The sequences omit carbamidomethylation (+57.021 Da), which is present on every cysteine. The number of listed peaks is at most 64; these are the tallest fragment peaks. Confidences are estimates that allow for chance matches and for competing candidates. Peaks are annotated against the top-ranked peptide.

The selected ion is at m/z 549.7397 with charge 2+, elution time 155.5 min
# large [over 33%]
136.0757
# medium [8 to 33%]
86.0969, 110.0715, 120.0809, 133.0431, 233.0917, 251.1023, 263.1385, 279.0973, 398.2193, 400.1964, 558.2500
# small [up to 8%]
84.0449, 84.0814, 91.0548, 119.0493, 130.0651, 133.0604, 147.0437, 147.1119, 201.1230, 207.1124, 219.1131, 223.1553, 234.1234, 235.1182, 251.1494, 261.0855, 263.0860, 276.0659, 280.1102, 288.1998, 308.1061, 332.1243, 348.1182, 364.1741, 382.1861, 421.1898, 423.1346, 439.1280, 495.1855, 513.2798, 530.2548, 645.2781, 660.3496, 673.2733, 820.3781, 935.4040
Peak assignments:
263.1385,y2
400.1964,y3
513.2798,y4
660.3496,y5
820.3781,y6
935.4040,y7
279.0973,b2
439.1280,b3
382.1861,y3-H2O
261.0855,b2-H2O
251.1023,a2
223.1553,int. LH-CO
235.1182,int. HP
251.1494,int. LH
276.0659,int. DC
280.1102,int. CF-CO
308.1061,int. CF
398.2193,int. FLH
421.1898,int. CFL
423.1346,int. DCF
558.2500,int. CFLH
86.0969,immonium L/I
110.0715,immonium H
120.0809,immonium F
133.0431,immonium C(cam)
136.0757,immonium Y
Peptide: YDCFLHPF
ID confidence: 99%
Modifications: only the fixed ones | Share of listed intensity explained: 81% | Backbone bonds with an ion: 6 of 7 | Neutral mass: 1097.465 Da

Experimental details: The sample was prepared from Homo sapiens. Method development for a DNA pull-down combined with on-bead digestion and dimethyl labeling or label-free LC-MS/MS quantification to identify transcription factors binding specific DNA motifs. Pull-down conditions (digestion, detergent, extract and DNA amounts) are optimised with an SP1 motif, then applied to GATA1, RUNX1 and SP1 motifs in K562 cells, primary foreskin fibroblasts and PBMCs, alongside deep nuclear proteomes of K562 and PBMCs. Sample conditions: material: peripheral blood mononuclear cell nuclear extract; treatment: none (nuclear proteome); extract: nuclear extract, FASP digest; method: label-free, SAX fractionation; fraction: SAX pH 5. Precursors were fragmented using HCD.